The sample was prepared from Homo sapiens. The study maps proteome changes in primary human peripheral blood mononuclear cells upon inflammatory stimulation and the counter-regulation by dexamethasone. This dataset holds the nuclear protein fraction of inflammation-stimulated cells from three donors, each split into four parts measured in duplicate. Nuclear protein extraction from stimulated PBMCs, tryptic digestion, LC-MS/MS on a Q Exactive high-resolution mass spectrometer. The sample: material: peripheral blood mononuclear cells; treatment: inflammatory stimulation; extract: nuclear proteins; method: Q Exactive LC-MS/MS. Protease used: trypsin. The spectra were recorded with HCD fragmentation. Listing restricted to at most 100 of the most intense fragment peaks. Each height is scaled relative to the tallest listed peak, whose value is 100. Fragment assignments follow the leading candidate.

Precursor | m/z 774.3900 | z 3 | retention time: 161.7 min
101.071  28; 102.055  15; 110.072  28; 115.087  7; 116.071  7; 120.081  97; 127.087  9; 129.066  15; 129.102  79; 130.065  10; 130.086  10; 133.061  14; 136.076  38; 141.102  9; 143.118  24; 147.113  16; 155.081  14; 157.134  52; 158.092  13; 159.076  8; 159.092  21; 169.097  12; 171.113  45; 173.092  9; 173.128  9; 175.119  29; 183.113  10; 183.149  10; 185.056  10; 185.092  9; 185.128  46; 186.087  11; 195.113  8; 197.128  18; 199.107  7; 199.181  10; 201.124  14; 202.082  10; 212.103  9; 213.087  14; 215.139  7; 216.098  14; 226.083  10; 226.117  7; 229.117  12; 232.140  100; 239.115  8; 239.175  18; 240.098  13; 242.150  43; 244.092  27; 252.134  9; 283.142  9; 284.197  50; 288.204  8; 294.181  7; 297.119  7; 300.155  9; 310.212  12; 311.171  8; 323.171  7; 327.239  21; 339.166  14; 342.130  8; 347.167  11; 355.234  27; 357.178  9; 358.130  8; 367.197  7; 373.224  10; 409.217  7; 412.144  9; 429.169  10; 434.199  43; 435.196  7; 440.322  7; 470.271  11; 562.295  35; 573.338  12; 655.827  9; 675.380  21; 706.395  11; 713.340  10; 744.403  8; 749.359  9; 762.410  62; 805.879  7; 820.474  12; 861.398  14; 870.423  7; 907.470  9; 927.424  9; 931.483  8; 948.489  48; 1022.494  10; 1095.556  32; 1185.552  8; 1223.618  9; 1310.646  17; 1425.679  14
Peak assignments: 175.12 [y1 +R]; 232.14 [y2 +G]; 347.17 [y3 +D]; 434.20 [y4 +S]; 562.30 [y5 +K]; 675.38 [y6 +L]; 762.41 [y7 +S]; 948.49 [y8 +W]; 1095.56 [y9 +F]; 1223.62 [y10 +Q]; 1310.65 [y11 +S]; 655.83 [y11^2]; 1425.68 [y12 +D]; 713.34 [y12^2]; 805.88 [y14^2 +NA]; 927.42 [y16^2 +DQ]; 171.11 [b2 +LG]; 284.20 [b3 +L]; 355.23 [b4 +A]; 158.09 [y1-NH3]; 744.40 [y7-H2O]; 861.40 [y15-NH3^2]; 143.12 [a2]; 327.24 [a4]; 157.13 [int(LA-CO)]; 173.13 [int(SL-CO)]; 183.11 [int(SL-H2O)]; 185.13 [int(LA)]; 186.09 [int(NA)]; 201.12 [int(SL)]; 216.10 [int(SQ)]; 229.12 [int(LD)]; 242.15 [int(GLA)]; 244.09 [int(DQ)]; 300.16 [int(ALD)]; 357.18 [int(LDQ)]; 101.07 [immonium Q]; 120.08 [immonium F]; 159.09 [immonium W]
First choice: LGLALDQNADSQFWSLKSDGR, probability 0.99
Error: +1.5 ppm | Cleavages seen: 17 of 20 | From protein: Beta/gamma crystallin domain-containing protein 1 (CRYBG1, Q9Y4K1) | Protein positions: 2066-2086 | Protein's organism: Homo sapiens